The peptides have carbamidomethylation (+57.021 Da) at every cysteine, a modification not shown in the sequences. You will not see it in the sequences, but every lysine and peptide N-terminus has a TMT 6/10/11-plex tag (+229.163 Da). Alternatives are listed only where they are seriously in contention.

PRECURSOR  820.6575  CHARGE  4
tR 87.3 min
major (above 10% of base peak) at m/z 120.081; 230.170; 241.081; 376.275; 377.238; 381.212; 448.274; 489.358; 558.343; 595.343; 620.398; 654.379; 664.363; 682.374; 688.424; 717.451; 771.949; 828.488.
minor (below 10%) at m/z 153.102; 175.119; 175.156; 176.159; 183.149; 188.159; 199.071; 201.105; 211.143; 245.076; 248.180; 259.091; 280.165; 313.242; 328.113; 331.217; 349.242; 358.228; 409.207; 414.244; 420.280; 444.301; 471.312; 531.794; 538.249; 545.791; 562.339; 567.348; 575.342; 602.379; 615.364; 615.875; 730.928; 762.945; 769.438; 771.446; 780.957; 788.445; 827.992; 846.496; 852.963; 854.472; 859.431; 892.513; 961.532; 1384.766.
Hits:
1) FAFSPLS[+79.9663]EEEEEDEQKEPMLK, 95%
Modifications: phosphorylation on S7 | Error: +2.9 ppm | Explained intensity: 67% | From protein: Transmembrane protein 87A (TMEM87A, Q8NBN3) | Observed mass: 3278.601 Da
What each peak is:
mz,ion
376.275,y_1
489.358,y_2
620.398,y_3
717.451,y_4
846.496,y_5
602.379,y_6^2
730.928,y_8^2
788.445,y_9^2
852.963,y_10^2
377.238,b_1
448.274,b_2
595.343,b_3
682.374,b_4
892.513,b_6
828.488,y_5-H2O
664.363,b_4-H2O
961.532,b_7-H3PO4
349.242,a_1
420.280,a_2
567.348,a_3
654.379,a_4
183.149,int PL-CO
211.143,int PL
241.081,int EE-H2O
245.076,int ED
259.091,int EE
615.364,int EQK
120.081,imm F
230.170,cleaved tag

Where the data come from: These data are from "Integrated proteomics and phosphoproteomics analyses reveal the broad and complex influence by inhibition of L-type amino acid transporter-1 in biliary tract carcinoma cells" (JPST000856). Sample: Homo sapiens. Experimental condition: strain: KKU-213; material: biliary tract cancer cells; extract: IMAC phosphopeptide enrichment. Peptides were produced with trypsin as the protease. The mass spectrometer used for acquisition was Q Exactive.